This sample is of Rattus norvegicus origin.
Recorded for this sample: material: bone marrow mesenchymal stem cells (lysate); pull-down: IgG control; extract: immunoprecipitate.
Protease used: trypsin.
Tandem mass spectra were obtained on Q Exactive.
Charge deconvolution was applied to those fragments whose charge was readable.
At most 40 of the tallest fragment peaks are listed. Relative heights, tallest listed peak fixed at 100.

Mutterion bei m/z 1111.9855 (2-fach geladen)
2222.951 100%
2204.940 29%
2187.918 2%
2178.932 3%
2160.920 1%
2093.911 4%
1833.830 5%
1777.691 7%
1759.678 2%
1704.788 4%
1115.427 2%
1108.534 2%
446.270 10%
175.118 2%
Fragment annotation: 175.118 -> y1; 446.270 -> y4; 1108.534 -> y10; 1833.830 -> y16; 2093.911 -> y18; 1115.427 -> b9; 1777.691 -> b15; 1759.678 -> b15-18; 2222.951 -> prec
Rank 1: EMEENFALEAANYQDTIGR with a sodium ion in place of a proton (+21.982 Da) (unlocalised) 0.40 / none of these 0.60